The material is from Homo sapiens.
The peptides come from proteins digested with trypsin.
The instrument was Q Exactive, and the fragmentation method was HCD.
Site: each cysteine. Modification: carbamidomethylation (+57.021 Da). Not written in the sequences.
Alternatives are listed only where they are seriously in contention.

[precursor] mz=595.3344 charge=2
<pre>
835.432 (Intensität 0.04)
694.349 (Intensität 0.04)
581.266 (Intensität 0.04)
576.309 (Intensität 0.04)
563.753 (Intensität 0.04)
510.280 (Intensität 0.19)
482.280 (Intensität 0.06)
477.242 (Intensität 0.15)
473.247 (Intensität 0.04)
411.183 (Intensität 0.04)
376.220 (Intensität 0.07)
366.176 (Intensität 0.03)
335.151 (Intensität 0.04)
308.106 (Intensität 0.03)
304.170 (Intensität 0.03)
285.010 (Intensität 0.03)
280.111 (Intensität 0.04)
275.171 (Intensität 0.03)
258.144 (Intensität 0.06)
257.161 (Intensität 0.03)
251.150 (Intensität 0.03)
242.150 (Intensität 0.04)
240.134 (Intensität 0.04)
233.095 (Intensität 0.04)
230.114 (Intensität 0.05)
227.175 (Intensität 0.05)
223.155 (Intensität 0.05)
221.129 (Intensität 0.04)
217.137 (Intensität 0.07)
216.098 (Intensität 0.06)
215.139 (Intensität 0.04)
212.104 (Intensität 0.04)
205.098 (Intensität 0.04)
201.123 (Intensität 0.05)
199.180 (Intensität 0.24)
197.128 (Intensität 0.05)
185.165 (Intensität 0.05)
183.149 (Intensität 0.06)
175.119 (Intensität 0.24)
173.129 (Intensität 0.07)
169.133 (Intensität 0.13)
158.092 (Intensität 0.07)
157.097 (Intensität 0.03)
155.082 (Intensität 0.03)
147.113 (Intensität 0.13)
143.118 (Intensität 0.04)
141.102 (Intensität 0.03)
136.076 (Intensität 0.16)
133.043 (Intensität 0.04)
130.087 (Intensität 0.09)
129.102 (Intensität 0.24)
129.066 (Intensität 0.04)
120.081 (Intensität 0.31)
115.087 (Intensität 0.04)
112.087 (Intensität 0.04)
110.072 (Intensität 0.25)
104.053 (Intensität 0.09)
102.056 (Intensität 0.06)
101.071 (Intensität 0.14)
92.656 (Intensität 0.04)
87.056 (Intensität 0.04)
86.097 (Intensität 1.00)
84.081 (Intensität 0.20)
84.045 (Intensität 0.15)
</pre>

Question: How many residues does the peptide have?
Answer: Its length is 10 residues.

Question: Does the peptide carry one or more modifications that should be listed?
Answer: No reportable modification.

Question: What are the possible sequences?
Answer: LLQTMNLTQK (confidence 99%)

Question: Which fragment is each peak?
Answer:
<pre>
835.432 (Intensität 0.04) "y_7"
694.349 (Intensität 0.04) "?"
581.266 (Intensität 0.04) "?"
576.309 (Intensität 0.04) "?"
563.753 (Intensität 0.04) "?"
510.280 (Intensität 0.19) "?"
482.280 (Intensität 0.06) "?"
477.242 (Intensität 0.15) "?"
473.247 (Intensität 0.04) "y_8-H2O++"
411.183 (Intensität 0.04) "?"
376.220 (Intensität 0.07) "y_3"
366.176 (Intensität 0.03) "?"
335.151 (Intensität 0.04) "?"
308.106 (Intensität 0.03) "?"
304.170 (Intensität 0.03) "?"
285.010 (Intensität 0.03) "?"
280.111 (Intensität 0.04) "?"
275.171 (Intensität 0.03) "y_2"
258.144 (Intensität 0.06) "y_2-NH3"
257.161 (Intensität 0.03) "y_2-H2O"
251.150 (Intensität 0.03) "?"
242.150 (Intensität 0.04) "?"
240.134 (Intensität 0.04) "?"
233.095 (Intensität 0.04) "?"
230.114 (Intensität 0.05) "?"
227.175 (Intensität 0.05) "b_2"
223.155 (Intensität 0.05) "?"
221.129 (Intensität 0.04) "?"
217.137 (Intensität 0.07) "?"
216.098 (Intensität 0.06) "?"
215.139 (Intensität 0.04) "?"
212.104 (Intensität 0.04) "?"
205.098 (Intensität 0.04) "?"
201.123 (Intensität 0.05) "?"
199.180 (Intensität 0.24) "a_2"
197.128 (Intensität 0.05) "?"
185.165 (Intensität 0.05) "?"
183.149 (Intensität 0.06) "?"
175.119 (Intensität 0.24) "?"
173.129 (Intensität 0.07) "?"
169.133 (Intensität 0.13) "?"
158.092 (Intensität 0.07) "?"
157.097 (Intensität 0.03) "?"
155.082 (Intensität 0.03) "?"
147.113 (Intensität 0.13) "y_1"
143.118 (Intensität 0.04) "?"
141.102 (Intensität 0.03) "?"
136.076 (Intensität 0.16) "?"
133.043 (Intensität 0.04) "?"
130.087 (Intensität 0.09) "y_1-NH3"
129.102 (Intensität 0.24) "y_1-H2O"
129.066 (Intensität 0.04) "?"
120.081 (Intensität 0.31) "?"
115.087 (Intensität 0.04) "?"
112.087 (Intensität 0.04) "?"
110.072 (Intensität 0.25) "?"
104.053 (Intensität 0.09) "Imm-M"
102.056 (Intensität 0.06) "?"
101.071 (Intensität 0.14) "Imm-Q"
92.656 (Intensität 0.04) "?"
87.056 (Intensität 0.04) "Imm-N"
86.097 (Intensität 1.00) "Imm-L/I"
84.081 (Intensität 0.20) "Imm-K-NH3"
84.045 (Intensität 0.15) "Imm-Q-NH3"
</pre>

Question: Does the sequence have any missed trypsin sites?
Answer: No missed cleavages.

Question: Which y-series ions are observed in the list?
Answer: y1, y2, y3 and y7.